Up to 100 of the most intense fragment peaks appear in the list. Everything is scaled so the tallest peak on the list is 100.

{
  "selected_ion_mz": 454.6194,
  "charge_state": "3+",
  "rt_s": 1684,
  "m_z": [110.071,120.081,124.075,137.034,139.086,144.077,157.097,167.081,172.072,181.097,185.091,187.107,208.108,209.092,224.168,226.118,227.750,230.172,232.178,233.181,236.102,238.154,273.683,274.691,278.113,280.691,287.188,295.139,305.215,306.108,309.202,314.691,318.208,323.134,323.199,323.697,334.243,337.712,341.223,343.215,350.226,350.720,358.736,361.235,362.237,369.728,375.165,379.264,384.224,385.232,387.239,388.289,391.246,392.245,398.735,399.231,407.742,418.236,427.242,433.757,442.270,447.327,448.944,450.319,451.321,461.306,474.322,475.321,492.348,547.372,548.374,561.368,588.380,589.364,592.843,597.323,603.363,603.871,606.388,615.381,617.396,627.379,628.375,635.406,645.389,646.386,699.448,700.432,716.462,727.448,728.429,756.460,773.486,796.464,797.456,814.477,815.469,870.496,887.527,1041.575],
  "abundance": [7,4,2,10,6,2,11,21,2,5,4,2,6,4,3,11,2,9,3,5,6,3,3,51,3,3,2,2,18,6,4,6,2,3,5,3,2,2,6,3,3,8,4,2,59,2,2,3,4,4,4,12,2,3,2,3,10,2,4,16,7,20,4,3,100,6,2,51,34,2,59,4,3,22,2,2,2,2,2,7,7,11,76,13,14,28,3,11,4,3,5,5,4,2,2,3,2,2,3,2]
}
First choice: (tmtpro)-MPLAPPK(tmtpro) [65%] or other [35%]
Peaks accounted for: 274.691 (y2^2), 305.215 (cleaved tag), 350.226 (y4-NH3^2), 358.736 (y4^2), 448.944 (parent-NH3^3), 451.321 (y1), 548.374 (y2), 716.462 (y4), 814.477 (b5)

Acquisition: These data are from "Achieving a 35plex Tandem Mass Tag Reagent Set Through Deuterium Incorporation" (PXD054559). The sample was taken from Homo sapiens. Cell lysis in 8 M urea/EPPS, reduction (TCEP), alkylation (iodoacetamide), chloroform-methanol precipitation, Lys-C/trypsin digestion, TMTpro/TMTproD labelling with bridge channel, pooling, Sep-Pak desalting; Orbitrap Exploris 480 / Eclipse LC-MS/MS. Recorded for this sample: material: cells. The digesting enzyme was trypsin. Fragmentation was carried out by HCD.